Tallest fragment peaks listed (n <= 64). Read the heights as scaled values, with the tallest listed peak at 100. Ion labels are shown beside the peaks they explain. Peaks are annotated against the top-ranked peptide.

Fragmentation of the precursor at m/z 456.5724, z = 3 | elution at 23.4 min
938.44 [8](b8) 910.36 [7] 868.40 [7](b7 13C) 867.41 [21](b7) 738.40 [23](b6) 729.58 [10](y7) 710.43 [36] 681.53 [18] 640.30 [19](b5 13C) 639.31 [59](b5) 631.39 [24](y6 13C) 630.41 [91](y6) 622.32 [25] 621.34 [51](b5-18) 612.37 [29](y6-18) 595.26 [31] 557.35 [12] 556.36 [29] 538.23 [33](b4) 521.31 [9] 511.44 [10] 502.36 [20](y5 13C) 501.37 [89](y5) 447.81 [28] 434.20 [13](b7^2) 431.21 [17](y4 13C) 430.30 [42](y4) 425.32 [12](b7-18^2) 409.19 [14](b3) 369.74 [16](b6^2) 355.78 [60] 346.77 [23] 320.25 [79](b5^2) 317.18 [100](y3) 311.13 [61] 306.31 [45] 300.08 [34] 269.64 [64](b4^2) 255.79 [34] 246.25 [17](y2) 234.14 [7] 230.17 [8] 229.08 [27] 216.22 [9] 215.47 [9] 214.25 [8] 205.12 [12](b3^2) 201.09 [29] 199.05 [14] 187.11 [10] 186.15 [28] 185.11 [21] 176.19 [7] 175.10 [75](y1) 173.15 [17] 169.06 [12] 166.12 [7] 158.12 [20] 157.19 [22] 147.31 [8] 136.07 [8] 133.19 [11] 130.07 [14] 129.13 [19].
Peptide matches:
1. HRDETVEAIAAR	0.99
Molecular formula: C56H94N20O20
Theoretical neutral mass: 1366.6953 Da
Mass error: +0.0 ppm
Share of listed intensity explained: 55%
Measured neutral mass: 1366.695 Da
Stretches of unproven order: H1-D3

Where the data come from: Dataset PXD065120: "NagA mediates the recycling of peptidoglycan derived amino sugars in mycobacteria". Material from Mycolicibacterium smegmatis was analysed. Sample conditions: material: whole cells; medium: Middlebrook 7H9; time: mid-exponential phase (OD600 0.8); genotype: nagA deletion mutant. Protease used: trypsin. MS instrument: Orbitrap Fusion. MS2 resolution: low (0.5 m/z tolerance).